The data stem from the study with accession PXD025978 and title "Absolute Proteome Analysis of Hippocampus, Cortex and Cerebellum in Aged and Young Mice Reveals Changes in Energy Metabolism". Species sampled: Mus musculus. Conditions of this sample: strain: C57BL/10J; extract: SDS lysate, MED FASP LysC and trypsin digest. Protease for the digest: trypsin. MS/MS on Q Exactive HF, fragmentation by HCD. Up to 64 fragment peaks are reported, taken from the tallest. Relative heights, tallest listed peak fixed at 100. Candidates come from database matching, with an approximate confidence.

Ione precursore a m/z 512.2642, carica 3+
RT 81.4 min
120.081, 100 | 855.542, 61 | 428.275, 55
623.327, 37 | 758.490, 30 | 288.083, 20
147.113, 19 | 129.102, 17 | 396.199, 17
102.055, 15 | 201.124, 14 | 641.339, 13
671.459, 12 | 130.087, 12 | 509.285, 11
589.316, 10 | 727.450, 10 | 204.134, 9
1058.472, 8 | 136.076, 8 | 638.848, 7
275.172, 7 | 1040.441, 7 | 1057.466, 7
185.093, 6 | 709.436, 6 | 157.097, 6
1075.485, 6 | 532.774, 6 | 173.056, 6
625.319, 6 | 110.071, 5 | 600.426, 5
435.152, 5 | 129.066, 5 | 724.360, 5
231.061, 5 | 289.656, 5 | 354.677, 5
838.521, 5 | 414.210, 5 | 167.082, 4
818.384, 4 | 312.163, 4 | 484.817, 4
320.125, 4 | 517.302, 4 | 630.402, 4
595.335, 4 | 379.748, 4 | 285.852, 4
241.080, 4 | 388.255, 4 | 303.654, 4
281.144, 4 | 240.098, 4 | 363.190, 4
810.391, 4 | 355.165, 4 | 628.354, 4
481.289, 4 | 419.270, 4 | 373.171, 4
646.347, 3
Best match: EEVLRDFEELAGK (secure)
Elemental formula: C67H107N17O24
Theoretical neutral mass: 1533.7675 Da
Precursor error: +2.1 ppm
Backbone bonds with an ion: 9 of 12
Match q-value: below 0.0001
Stretches of unproven order: R5-F7
Peak annotations: 102.055 [a(1)], 120.081 [Imm-F], 129.102 [y(1)-18], 130.087 [y(1)-17], 147.113 [y(1)], 204.134 [y(2)], 241.080 [b(2)-18], 275.172 [y(3)], 388.255 [y(4)], 517.302 [y(5)], 532.774 [y(9)(2+)], 589.316 [y(10)(2+)], 638.848 [y(11)(2+)], 646.347 [y(6)], 724.360 [b(6)-18]
Likely also present: EQRLNFGDDIPSALRIAK (4+, m/z 511.53): 414.210 [b(3)], 641.339 [b(5)], 671.459 [y(6)], 758.490 [y(7)], 855.542 [y(8)], 1075.485 [b(9)]